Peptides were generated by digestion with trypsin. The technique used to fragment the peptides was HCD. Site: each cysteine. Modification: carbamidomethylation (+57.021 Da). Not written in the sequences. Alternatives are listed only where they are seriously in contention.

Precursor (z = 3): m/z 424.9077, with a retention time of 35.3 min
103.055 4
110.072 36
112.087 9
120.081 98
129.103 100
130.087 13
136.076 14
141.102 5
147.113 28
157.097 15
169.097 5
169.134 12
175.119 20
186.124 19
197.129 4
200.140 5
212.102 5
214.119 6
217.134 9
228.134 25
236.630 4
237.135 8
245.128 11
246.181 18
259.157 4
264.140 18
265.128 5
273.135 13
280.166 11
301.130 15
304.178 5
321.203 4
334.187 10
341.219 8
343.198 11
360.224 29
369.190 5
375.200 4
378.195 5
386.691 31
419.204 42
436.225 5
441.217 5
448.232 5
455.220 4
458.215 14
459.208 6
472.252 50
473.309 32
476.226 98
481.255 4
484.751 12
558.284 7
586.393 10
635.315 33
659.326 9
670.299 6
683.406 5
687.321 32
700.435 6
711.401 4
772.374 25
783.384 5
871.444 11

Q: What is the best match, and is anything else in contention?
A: RFDGPNIINVK [high]

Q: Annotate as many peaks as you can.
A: y1 147.113, y2 246.181, y3 360.224, y4 473.309, y5 586.393, y6 700.435, b2 304.178, b3 419.204, b4 476.226, b6 687.321, y1-H2O 129.103, y1-NH3 130.087, y3-NH3 343.198, y6-NH3 683.406, b4-H2O 458.215, b6-NH3 670.299, b7-NH3 783.384, a4 448.232, a6 659.326, int. NV-CO 186.124, int. NI-CO 200.140, int. PN 212.102, int. NV 214.119, int. NI 228.134, int. NII 341.219, imm R-NH3 112.087, imm F 120.081
Probable second peptide in the scan: GVFPVHYPAER, 3+, precursor 424.56. Ions: b2 157.097, y1 175.119, y3 375.200, y4 472.252, y5 635.315, y6 772.374, y7 871.444